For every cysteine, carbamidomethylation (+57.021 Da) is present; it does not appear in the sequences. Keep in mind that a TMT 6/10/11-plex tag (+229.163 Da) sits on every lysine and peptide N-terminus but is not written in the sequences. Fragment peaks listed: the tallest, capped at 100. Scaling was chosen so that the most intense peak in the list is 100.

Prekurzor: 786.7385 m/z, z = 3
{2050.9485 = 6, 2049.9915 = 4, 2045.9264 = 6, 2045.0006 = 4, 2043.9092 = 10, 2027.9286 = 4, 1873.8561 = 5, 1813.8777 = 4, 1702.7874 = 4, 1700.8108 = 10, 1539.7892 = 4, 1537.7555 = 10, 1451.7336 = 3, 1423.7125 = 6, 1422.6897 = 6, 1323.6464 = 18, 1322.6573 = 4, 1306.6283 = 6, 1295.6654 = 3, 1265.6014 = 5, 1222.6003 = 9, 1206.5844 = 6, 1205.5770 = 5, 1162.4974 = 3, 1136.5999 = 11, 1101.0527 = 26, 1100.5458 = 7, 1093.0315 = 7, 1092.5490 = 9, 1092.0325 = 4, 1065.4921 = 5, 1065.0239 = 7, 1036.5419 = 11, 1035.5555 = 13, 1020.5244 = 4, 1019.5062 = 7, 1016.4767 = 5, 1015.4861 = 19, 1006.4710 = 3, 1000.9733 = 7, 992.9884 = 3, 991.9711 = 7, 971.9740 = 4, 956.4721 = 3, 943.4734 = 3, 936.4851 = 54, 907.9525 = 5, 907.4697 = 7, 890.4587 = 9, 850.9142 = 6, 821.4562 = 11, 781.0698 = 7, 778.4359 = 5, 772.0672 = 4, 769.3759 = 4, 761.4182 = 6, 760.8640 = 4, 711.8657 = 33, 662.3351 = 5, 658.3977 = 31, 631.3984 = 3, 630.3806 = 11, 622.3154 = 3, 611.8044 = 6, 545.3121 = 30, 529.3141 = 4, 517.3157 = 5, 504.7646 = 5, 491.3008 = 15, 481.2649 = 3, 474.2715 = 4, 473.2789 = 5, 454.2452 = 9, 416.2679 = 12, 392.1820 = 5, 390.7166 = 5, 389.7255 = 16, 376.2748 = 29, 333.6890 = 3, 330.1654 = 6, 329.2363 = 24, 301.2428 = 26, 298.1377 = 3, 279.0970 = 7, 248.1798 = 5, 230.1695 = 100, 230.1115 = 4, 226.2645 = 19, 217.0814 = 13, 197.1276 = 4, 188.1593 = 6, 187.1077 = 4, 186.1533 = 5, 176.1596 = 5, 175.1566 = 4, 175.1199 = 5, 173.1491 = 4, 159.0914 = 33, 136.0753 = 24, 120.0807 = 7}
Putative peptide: VSELYDVTWEEMRDK, probability 0.99
Molecular formula: C99[13C]8H166N22[15N]2O33S | Error: -1.8 ppm | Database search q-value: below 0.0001 | From protein: ER membrane protein complex subunit 2 (EMC2, Q15006) | Residues: 4-18 | Organism: Homo sapiens
Peak annotations:
376.2748	y1
491.3008	y2
778.4359	y4
389.7255	y4^2
907.4697	y5
454.2452	y5^2
1036.5419	y6
1222.6003	y7
611.8044	y7^2
1323.6464	y8
662.3351	y8^2
711.8657	y9^2
1537.7555	y10
769.3759	y10^2
1700.8108	y11
850.9142	y11^2
1813.8777	y12
971.9740	y13^2
1015.4861	y14^2
329.2363	b1
416.2679	b2
545.3121	b3
658.3977	b4
821.4562	b5
936.4851	b6
1035.5555	b7
1136.5999	b8
1322.6573	b9
1451.7336	b10
991.9711	b14^2
474.2715	y2-NH3
630.3806	y3-NH3
761.4182	y4-NH3
890.4587	y5-NH3
1019.5062	y6-NH3
1205.5770	y7-NH3
1306.6283	y8-NH3
760.8640	y10-NH3^2
1006.4710	y14-H2O^2
301.2428	a1
517.3157	a3
781.0698	prec-NH3^3
217.0814	int. SE
279.0970	int. YD
330.1654	int. SEL
392.1820	int. LYD
136.0753	imm(Y)
159.0914	imm(W)
230.1695	tag ion
1206.5844	y7-NH3 iso1

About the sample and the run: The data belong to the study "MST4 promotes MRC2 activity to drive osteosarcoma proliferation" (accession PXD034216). Taxonomy: Homo sapiens. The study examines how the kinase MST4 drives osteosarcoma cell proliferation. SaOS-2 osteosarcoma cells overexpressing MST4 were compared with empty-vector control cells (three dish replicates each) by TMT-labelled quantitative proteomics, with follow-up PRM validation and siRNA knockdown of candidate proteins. Sample details: strain: SaOS-2; material: osteosarcoma cells; tmt mix: MST4 overexpression and empty vector control, three replicates each. The proteins were cleaved with trypsin. Spectra were acquired by HCD fragmentation; the instrument was Orbitrap Fusion.